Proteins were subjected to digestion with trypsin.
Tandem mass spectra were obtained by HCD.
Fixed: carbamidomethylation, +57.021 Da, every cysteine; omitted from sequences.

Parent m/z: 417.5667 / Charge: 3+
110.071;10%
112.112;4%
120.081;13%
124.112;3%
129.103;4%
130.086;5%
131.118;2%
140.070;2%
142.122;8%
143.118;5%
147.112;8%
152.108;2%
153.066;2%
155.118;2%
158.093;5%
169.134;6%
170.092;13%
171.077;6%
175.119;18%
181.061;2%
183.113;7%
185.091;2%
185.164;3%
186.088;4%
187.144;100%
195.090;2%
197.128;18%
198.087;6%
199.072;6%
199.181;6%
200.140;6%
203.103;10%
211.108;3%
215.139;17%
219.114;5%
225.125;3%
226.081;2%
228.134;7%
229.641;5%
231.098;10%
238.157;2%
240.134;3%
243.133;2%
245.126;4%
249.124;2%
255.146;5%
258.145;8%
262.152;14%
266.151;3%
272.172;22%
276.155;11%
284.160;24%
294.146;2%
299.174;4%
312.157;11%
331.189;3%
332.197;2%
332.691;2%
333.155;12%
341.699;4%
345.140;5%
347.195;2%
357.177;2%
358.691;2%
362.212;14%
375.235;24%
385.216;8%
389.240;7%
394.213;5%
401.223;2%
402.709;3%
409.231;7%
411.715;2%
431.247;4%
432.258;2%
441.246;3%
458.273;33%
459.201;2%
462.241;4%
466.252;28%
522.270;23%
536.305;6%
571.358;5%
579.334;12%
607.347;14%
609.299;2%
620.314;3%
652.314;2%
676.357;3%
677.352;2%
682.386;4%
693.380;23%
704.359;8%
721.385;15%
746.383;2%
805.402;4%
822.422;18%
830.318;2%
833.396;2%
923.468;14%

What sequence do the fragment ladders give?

The precursor sits at m/z 417.5667 with charge 3+, so the neutral mass is 1249.678 Da.

With water plus a proton (19.018) as the starting point, the y ladder from the C-terminus reads:
y1 175.119: +156.101 = R
y2 272.172: +97.053 = P
y3 409.231: +137.059 = H
y4 466.252: +57.021 = G
y5 579.334: +113.082 = L/I
y6 693.380: +114.046 = N
y7 822.422: +129.042 = E
y8 923.468: +101.046 = T
Between the last y ion and the whole peptide (MH+): 327.22 = a stretch that the mass alone does not identify

These steps get as far as [gap 327.22]TENLGHPR, leaving the gaps open. L stands for leucine or isoleucine, which have the same mass.

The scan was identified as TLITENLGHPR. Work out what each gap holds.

327.22 Da is TLI, whose residues add up to 327.216.
The peptide's calculated mass is 1249.678 Da.

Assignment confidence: 0.99
Fragment assignments:
175.12,y1
272.17,y2
409.23,y3
466.25,y4
579.33,y5
693.38,y6
347.20,y6^2+
822.42,y7
411.72,y7^2+
923.47,y8
462.24,y8^2+
215.14,b2
158.09,y1-NH3
255.15,y2-NH3
676.36,y6-NH3
805.40,y7-NH3
402.71,y7-H2O^2+
197.13,b2-H2O
187.14,a2
345.14,int(TEN)
357.18,int(ENL)
110.07,imm. H